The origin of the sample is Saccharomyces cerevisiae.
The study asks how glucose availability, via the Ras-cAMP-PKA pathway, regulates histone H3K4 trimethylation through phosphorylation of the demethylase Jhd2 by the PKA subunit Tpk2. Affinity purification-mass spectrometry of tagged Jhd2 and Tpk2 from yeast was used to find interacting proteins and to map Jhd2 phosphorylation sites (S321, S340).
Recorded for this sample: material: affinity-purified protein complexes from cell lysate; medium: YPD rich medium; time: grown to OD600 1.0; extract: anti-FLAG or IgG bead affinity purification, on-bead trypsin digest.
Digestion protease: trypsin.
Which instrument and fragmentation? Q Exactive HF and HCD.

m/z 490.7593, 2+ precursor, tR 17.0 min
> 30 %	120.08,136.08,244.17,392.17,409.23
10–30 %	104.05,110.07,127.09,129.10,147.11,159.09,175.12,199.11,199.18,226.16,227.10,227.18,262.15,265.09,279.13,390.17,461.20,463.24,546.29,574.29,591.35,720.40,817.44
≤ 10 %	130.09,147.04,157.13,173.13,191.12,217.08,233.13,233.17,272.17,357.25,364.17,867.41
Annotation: y1 = 147.11, y2 = 244.17, y3 = 357.25, y5 = 591.35, y6 = 720.40, y7 = 817.44, y7 2+ = 409.23, b3 = 390.17, y1-H2O = 129.10, y1-NH3 = 130.09, y2-H2O = 226.16, a2 = 233.13, int. PE-CO = 199.11, int. PE = 227.10, int. PEYA = 461.20, int. PEYAL = 574.29, imm. Y = 136.08
Match: YPEYALPK [99%]
Molecular formula: C48H69N9O13
Calculated mass: 979.5015 Da
Precursor error: +2.6 ppm
Share of listed intensity explained: 57%
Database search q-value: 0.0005
Observed mass: 979.504 Da
Stretches of unproven order: Y4-A5